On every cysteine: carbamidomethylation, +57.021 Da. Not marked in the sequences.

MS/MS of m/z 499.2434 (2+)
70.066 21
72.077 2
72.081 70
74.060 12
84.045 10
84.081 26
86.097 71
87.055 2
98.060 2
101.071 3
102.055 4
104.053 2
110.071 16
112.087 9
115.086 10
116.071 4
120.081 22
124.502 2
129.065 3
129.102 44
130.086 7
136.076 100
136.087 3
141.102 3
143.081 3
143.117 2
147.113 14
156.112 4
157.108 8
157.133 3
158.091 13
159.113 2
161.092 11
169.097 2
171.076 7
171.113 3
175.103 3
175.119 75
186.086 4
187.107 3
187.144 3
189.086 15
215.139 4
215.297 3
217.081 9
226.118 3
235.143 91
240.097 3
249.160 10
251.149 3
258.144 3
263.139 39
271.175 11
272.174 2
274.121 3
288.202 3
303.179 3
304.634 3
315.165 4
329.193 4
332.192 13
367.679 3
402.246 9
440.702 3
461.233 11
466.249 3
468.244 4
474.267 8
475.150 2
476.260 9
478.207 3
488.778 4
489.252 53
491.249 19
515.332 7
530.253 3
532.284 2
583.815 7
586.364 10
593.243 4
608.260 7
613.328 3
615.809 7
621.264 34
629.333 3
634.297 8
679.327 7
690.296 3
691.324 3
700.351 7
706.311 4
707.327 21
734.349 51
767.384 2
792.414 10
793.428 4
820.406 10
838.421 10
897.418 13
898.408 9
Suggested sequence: VYICEGQK with an M+1 precursor (confidence 0.85) or VYTCVAER (confidence 0.10)
Mods: only the fixed ones; Monoisotopic mass: 995.4746 Da; Intensity explained: 52%; Bond coverage: 6 of 7; Precursor neutral mass: 996.472 Da (M+1 peak); Order not fixed by the main ion series: G6-Q7
Fragment matches, taking the likeliest candidate: 72.081 -> imm V, 84.045 -> imm E-H2O, 84.081 -> imm K-NH3, 86.097 -> imm L/I, 101.071 -> imm Q, 102.055 -> imm E, 129.102 -> y_1-H2O, 130.086 -> y_1-NH3, 136.076 -> imm Y, 147.113 -> y_1, 158.091 -> int GQ-CO, 186.086 -> int GQ, 235.143 -> a_2, 258.144 -> y_2-NH3, 263.139 -> b_2, 274.121 -> int IC, 315.165 -> y_3-NH3, 332.192 -> y_3, 367.679 -> y_6++, 461.233 -> y_4, 621.264 -> y_5, 734.349 -> y_6, 897.418 -> y_7
Probable second peptide in the scan: RACYGVLR (2+, m/z 497.77): 175.119 -> y_1, 288.202 -> y_2, 608.260 -> b_5, 707.327 -> b_6, 767.384 -> y_6, 838.421 -> y_7

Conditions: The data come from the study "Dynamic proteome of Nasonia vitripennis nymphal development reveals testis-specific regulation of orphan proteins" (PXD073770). Species: Nasonia vitripennis. The peptides come from proteins digested with trypsin. The measurements were made on Q Exactive HF.